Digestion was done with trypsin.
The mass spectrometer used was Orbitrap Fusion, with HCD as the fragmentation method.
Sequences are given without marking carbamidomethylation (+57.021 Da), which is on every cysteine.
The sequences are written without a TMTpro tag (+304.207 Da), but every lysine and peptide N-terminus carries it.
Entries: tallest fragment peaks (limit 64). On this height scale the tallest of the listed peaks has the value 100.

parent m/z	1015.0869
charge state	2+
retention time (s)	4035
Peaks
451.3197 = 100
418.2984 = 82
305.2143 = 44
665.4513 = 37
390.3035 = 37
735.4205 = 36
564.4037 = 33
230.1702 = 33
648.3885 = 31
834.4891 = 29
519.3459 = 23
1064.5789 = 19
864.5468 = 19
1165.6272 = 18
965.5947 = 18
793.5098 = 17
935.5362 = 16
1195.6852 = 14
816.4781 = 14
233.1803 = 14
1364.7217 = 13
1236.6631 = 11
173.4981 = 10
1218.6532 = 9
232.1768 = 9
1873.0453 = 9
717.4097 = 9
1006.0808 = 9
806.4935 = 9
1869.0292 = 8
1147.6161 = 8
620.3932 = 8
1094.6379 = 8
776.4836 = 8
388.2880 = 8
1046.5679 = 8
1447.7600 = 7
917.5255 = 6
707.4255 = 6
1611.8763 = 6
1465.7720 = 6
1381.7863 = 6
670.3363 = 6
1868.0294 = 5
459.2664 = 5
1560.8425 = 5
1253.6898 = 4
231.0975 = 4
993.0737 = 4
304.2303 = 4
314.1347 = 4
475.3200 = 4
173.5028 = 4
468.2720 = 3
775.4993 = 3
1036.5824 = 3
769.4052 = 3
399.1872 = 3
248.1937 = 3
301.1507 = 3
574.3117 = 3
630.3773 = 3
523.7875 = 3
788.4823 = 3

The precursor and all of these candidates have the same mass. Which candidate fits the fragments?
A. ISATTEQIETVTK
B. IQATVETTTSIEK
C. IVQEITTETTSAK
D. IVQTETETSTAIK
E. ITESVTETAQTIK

E, ITESVTETAQTIK. The matched b and y ions number 3 for A, 3 for B, 3 for C, 5 for D and 21 for E.

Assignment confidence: 0.99
Ion assignments:
ion	m/z
y(1)	451.3197
b(1)	418.2984
cleaved tag	305.2143
y(3)	665.4513
a(1)	390.3035
b(4)	735.4205
y(2)	564.4037
b(3)	648.3885
b(5)	834.4891
b(2)	519.3459
b(7)	1064.5789
y(5)	864.5468
b(8)	1165.6272
y(6)	965.5947
y(4)	793.5098
b(6)	935.5362
y(8)	1195.6852
b(5)-H2O	816.4781
b(10)	1364.7217
b(9)	1236.6631
b(9)-H2O	1218.6532
b(4)-H2O	717.4097
precursor-H2O++	1006.0808
a(5)	806.4935
b(8)-H2O	1147.6161
a(3)	620.3932
y(7)	1094.6379
y(4)-NH3	776.4836
b(7)-H2O	1046.5679
b(11)-H2O	1447.7600
b(6)-H2O	917.5255
a(4)	707.4255
y(12)	1611.8763
b(11)	1465.7720
y(10)	1381.7863
b(12)-H2O	1560.8425
int(TE)	231.0975
y(4)-H2O	775.4993
a(7)	1036.5824
int(TAQ)	301.1507
b(3)-H2O	630.3773